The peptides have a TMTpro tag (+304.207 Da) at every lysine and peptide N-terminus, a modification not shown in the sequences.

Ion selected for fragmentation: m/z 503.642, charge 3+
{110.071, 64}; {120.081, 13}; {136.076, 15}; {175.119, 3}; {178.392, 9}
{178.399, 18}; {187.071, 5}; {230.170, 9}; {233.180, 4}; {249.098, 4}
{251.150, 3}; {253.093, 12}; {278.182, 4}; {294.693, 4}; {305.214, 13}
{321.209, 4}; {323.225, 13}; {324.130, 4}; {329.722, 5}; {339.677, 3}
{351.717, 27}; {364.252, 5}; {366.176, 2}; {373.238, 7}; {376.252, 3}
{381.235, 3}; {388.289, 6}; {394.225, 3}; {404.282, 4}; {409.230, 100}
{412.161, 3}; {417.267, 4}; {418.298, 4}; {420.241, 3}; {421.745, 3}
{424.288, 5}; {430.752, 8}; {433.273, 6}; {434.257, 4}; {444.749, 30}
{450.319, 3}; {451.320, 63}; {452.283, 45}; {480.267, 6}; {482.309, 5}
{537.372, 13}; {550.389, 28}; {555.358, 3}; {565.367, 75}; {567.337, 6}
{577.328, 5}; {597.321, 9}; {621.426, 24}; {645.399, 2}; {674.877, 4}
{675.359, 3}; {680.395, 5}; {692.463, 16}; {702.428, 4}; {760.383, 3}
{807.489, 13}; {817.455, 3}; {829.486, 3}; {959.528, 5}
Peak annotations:
y1+ +K	451.32
y2+ +V	550.39
y3+ +A	621.43
y4+ +A	692.46
y5+ +D	807.49
b1+ +F	452.28
b2+ +I	565.37
b3+ +H	702.43
b3++	351.72
b4+ +D	817.46
b4++	409.23
b5++ +A	444.75
b6+ +A	959.53
b6++	480.27
a1+	424.29
a2+	537.37
DA internal	187.07
IH internal	251.15
HD internal	253.09
HDA internal	324.13
IHD internal	366.18
imm(H)	110.07
imm(F)	120.08
cleaved tag	305.21
Likeliest peptide: FIHDAAVK [99%]
PTMs: only the fixed ones; Molecular formula: C58[13C]14H115N13[15N]4O17; Calculated mass: 1507.9008 Da; Backbone bonds with an ion: 7 of 7; Organism: Saccharomyces cerevisiae; Measured neutral mass: 1507.904 Da

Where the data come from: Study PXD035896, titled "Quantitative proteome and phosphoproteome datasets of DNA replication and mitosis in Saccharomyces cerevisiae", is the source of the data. Origin (species): Saccharomyces cerevisiae. Recorded for this sample: strain: W303; material: cells; genotype: wild type; medium: YEPD (yeast extract, peptone, glucose); method: TMT isobaric labelling. Digestion protease: trypsin. MS2 fragmentation method: HCD.